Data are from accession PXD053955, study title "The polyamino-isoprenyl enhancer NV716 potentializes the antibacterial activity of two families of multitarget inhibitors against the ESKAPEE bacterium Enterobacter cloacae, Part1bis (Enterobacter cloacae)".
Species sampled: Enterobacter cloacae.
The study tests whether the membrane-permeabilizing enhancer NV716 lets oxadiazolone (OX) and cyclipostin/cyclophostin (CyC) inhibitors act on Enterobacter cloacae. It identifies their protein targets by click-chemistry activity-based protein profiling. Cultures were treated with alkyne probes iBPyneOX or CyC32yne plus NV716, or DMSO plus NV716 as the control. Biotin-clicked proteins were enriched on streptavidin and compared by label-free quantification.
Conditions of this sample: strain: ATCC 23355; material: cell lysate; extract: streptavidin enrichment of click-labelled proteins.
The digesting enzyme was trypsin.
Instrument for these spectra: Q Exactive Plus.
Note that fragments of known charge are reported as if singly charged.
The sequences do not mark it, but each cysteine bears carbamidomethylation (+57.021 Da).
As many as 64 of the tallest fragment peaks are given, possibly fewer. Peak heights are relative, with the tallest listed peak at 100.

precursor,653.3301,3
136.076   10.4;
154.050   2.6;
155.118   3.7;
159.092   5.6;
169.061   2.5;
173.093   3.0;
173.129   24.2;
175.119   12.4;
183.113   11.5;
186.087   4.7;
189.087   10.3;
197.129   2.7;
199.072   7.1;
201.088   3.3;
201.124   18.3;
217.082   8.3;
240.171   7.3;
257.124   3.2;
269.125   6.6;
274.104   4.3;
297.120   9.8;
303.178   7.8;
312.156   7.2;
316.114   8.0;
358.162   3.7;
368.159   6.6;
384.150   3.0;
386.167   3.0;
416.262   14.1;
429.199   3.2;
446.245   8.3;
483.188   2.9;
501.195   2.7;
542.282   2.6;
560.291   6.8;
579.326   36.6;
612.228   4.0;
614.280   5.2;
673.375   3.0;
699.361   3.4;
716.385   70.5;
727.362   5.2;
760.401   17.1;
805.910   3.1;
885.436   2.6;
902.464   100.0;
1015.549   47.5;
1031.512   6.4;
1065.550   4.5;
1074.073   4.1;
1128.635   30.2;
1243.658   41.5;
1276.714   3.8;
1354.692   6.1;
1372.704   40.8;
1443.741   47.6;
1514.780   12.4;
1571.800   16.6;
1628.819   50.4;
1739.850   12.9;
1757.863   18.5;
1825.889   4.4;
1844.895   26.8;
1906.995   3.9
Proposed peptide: LSEGGAAEDLLWHYLQR (prob. 0.99)
PTMs: none | Chemical formula: C88H132N24O27 | Error: -0.5 ppm | Neutral mass: 1956.968 Da | Order not shown by the fragments: none
Identified fragments:
y6 902.464
y5 716.385
y14 1628.819
y11 1443.741
y7 1015.549
y9 1243.658
y10 1372.704
y4 579.326
y8 1128.635
y16 1844.895
a2 173.129
y15 1757.863
b2 201.124
y13 1571.800
y3 416.262
y15-H2O 1739.850
y12 1514.780
y1 175.119
b2-H2O 183.113
imm. Y 136.076
internal-SE-CO 189.087
internal-SE 217.082
internal-AED 316.114
y2 303.178
b3-H2O 312.156
internal-SE-H2O 199.072
y10-H2O 1354.692
imm. W 159.092
internal-GGA 186.087
internal-SEG 274.104
internal-EDL 358.162
y5-NH3 699.361
internal-AE 201.088
internal-AEDL 429.199
internal-GGAA 257.124
y14-H2O^2+ 805.910
internal-AE-CO 173.093
y6-NH3 885.436